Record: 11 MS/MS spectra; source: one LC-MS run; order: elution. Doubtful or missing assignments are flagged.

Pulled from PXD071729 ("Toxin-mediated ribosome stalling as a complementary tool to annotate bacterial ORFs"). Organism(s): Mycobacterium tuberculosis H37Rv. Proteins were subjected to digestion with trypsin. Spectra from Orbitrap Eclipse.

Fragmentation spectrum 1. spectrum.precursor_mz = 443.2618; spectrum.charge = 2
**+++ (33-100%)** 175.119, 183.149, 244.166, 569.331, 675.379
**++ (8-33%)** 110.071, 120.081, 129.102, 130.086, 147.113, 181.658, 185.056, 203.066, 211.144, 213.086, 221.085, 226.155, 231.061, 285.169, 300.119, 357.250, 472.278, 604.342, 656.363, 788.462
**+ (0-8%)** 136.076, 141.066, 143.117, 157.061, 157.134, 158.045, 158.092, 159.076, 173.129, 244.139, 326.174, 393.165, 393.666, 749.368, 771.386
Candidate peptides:
  PIASTGLAR (99%)
Formula: C38H68N12O12 | Mass error: +1.2 ppm | Explained intensity: 34% | Neutral mass: 884.509 Da | Termini: one end was not made by the enzyme
Identified fragments: 675.379 y7, 183.149 a2, 175.119 y1, 788.462 y8, 604.342 y6, 211.144 b2, 158.092 y1-NH3

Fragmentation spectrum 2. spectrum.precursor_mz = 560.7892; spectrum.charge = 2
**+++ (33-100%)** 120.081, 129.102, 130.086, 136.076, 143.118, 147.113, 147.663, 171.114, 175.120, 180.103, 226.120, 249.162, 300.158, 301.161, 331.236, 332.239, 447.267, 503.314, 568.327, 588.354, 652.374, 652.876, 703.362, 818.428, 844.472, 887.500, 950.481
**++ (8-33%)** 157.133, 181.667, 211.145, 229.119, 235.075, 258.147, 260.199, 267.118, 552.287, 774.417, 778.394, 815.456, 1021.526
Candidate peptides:
  VAATGW(+31.99)QVTR (35%)
Neutral mass: 1119.564 Da
Identified fragments: 175.120 y1, 703.362 y5-H2O, 143.118 a2, 171.114 b2, 950.481 y8, 552.287 precursor-NH3++, 778.394 y6, 1021.526 y9

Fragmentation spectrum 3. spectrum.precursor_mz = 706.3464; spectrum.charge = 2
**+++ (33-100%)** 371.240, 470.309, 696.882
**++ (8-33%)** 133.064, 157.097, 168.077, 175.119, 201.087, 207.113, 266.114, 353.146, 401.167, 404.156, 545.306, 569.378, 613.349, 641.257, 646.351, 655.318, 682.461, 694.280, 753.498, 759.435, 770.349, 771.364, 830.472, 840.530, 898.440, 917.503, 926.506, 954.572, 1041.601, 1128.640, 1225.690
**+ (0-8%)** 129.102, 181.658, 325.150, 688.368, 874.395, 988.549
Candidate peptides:
  AEEAIKN(+0.98)GFFER (90%)
Formula: C63H94N16O21 | Mass error: +0.2 ppm | Explained intensity: 10% | Neutral mass: 1410.678 Da
Identified fragments: 770.349 y6, 175.119 y1, 898.440 y7, 401.167 b4, 201.087 b2, 655.318 y5

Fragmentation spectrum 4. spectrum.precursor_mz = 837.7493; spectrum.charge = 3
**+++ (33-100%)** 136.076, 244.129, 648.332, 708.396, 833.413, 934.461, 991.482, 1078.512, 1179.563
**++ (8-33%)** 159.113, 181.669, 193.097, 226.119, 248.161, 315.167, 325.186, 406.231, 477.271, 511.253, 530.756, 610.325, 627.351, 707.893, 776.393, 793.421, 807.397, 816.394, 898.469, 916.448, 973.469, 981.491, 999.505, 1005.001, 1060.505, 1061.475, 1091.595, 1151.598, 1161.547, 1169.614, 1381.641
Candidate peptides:
  SVGLGNVN(+0.98)GVTLGYTSGTGQGNASATK (90%)
Formula: C104H171N31O41 | Mass error: +0.5 ppm | Explained intensity: 86% | Neutral mass: 2510.226 Da
Identified fragments: 833.413 y9, 991.482 y11, 1078.512 y12, 136.076 Imm-Y, 648.332 y7, 1179.563 y13, 934.461 y10, 244.129 b3, 159.113 a2, 1060.505 y12-H2O, 627.351 b7, 406.231 y4, 226.119 b3-H2O, 511.253 b6-NH3, 1169.614 b13, 248.161 y2, 477.271 y5, 610.325 b7-NH3, 776.393 y8, 981.491 b11-H2O, 973.469 y11-H2O, 999.505 b11, 1161.547 y13-H2O, 1151.598 b13-H2O, 916.448 y10-H2O, 1381.641 y15-H2O, 807.397 y17++, 1061.475 y12-NH3, 816.394 y9-NH3, 898.469 b10, 530.756 y12-H2O++

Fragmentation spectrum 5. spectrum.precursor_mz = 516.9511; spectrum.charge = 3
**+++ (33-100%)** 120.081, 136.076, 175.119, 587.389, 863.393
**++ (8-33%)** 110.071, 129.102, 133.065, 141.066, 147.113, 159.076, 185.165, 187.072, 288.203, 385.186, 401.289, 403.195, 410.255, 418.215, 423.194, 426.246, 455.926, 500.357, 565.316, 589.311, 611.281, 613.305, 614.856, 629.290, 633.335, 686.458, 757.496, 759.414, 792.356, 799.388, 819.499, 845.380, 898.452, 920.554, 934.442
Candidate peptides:
  LNRLFDTVYPPGR picked at isotope +1 (80%)
Neutral mass: 1547.831 Da (M+1 peak)
Identified fragments: 136.076 Imm-Y, 175.119 y1, 120.081 Imm-F, 426.246 y4, 589.311 y5, 759.414 b6

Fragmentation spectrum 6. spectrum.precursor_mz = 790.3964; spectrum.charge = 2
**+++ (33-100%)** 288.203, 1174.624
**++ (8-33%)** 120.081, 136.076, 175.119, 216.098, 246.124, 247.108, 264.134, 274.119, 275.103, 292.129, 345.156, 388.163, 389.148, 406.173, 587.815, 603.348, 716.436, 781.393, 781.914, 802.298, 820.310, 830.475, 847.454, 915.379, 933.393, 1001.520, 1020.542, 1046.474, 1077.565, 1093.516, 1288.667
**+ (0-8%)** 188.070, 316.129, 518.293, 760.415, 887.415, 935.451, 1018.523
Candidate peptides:
  QYNPGW(+3.99)NLSIDLR (90%)
Formula: C70H106N20O22 | Mass error: -0.5 ppm | Explained intensity: 66% | Neutral mass: 1578.778 Da
Identified fragments: 1174.624 y10, 288.203 y2, 1288.667 y11, 1046.474 b9-H2O, 781.393 precursor-H2O++, 603.348 y5, 830.475 y7, 175.119 y1, 264.134 a2, 292.129 b2, 136.076 Imm-Y, 587.815 y10++, 388.163 b3-H2O, 1077.565 y9, 716.436 y6, 406.173 b3, 1020.542 y8, 274.119 b2-H2O, 389.148 b3-NH3, 345.156 int(PGW(+3.99)), 275.103 b2-NH3

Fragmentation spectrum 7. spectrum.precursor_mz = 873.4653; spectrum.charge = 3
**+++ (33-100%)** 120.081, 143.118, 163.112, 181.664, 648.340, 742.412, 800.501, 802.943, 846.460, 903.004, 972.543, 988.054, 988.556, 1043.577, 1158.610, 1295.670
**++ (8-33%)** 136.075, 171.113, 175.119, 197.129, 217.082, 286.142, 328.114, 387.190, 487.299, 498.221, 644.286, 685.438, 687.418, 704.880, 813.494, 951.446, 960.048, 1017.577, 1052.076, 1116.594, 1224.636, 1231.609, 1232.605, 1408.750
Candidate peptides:
  AVDTEQGLLSPVIHDAGDLSLAGLAR (99%)
Formula: C113H188N32O39 | Mass error: +1.1 ppm | Explained intensity: 75% | Neutral mass: 2617.374 Da | Termini: one end was not made by the enzyme
Identified fragments: 802.943 y16++, 1295.670 y13, 1043.577 y11, 1158.610 y12, 988.556 y20++ iso1, 846.460 y17++, 143.118 a2, 648.340 y13++, 988.054 y20++, 972.543 y10, 903.004 y18++, 800.501 y8, 175.119 y1, 171.113 b2, 704.880 y14++, 1408.750 y14, 217.082 int(DT), 1052.076 y21++, 1224.636 y24++, 286.142 b3, 687.418 y7, 487.299 y5, 498.221 b5-H2O, 387.190 b4, 1116.594 y22++, 197.129 int(PV), 644.286 b6

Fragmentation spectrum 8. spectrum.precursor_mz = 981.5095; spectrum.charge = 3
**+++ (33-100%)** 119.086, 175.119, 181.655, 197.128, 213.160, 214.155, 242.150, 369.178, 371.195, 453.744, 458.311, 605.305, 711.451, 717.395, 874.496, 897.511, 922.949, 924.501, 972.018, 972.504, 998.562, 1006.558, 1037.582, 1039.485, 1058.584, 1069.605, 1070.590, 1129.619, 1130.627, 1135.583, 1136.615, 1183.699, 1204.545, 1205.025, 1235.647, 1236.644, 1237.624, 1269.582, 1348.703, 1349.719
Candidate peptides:
  IVLVDSDAATDDAAIAM(+15.99)ALATGEPQVVLR picked at isotope +1 (60%)
Neutral mass: 2941.507 Da (M+1 peak)
Identified fragments: 897.511 y8, 998.562 y9, 711.451 y6, 213.160 b2, 1069.605 y10, 175.119 y1

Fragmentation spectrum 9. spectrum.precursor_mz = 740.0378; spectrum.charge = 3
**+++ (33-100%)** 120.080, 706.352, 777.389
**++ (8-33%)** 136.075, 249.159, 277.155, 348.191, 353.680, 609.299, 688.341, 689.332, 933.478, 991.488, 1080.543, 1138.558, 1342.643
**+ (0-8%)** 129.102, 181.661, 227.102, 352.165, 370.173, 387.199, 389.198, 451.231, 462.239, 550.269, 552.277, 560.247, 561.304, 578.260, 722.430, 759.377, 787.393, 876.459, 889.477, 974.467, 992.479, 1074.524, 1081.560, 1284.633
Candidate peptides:
  LYAVNPEFGFFGVAPGTNW(+3.99)K (90%)
Formula: C107H148N24O28 | Mass error: +0.9 ppm | Explained intensity: 92% | Neutral mass: 2217.092 Da
Identified fragments: 706.352 y6, 120.080 Imm-F, 777.389 y7, 353.680 y6++, 933.478 y9, 249.159 a2, 991.488 b9, 609.299 y5, 1138.558 b10, 348.191 b3, 277.155 b2, 688.341 y6-H2O, 1342.643 b12, 1080.543 y10, 136.075 Imm-Y, 689.332 y6-NH3, 560.247 int(PGTNW(+3.99)), 389.198 y7++, 561.304 b5, 578.260 int(PEFGF), 759.377 y7-H2O, 129.102 y1-H2O, 876.459 y8, 370.173 int(PGTN), 787.393 b7, 227.102 int(PE), 1284.633 y12, 451.231 y3, 552.277 y4, 352.165 int(FGF), 974.467 b9-NH3

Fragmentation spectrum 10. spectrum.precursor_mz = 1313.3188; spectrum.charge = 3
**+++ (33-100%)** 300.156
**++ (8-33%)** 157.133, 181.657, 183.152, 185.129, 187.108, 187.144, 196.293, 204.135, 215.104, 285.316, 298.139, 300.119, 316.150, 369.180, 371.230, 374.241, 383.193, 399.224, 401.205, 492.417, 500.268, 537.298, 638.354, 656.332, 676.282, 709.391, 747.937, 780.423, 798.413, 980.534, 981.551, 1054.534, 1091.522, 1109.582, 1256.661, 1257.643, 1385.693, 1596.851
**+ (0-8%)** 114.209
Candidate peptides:
  LADVTPDSVNYVETHGTGTVLGDPIEFESLAATYGLGK picked at isotope +1 (90%)
Formula: C175H270N42O61 | Explained intensity: 71% | Neutral mass: 3936.935 Da (M+1 peak)
Identified fragments: 300.156 b3, 371.230 a4, 638.354 y6, 187.108 y2-NH3, 709.391 y7, 374.241 y4, 980.534 y10, 780.423 y8, 500.268 b5, 1256.661 y12, 316.150 int(DVT), 399.224 b4, 298.139 int(DVT-H2O), 383.193 int(LGDP), 401.205 int(ESLA), 185.129 b2, 1109.582 y11, 537.298 y5, 1385.693 y13, 798.413 y15++, 157.133 a2, 215.104 int(DV), 204.135 y2, 300.119 int(PDS)

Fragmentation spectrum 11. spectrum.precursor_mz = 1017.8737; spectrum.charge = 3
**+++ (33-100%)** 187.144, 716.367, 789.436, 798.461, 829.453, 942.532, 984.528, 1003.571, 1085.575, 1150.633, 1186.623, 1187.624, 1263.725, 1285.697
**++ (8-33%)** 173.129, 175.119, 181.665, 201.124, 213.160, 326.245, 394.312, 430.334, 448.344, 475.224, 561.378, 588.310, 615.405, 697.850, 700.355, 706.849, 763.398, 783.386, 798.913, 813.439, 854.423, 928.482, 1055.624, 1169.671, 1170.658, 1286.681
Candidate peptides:
  IVLVDSDAPLDDSALAAVVTTGEPQVLWR picked at isotope +1 (90%)
Formula: C136H220N34O45 | Explained intensity: 32% | Neutral mass: 3050.599 Da (M+1 peak)
Identified fragments: 798.461 y6, 984.528 y8, 1187.624 y10 iso1, 1186.623 y10, 1085.575 y9, 1285.697 y11, 213.160 b2, 326.245 b3, 175.119 y1, 813.439 b8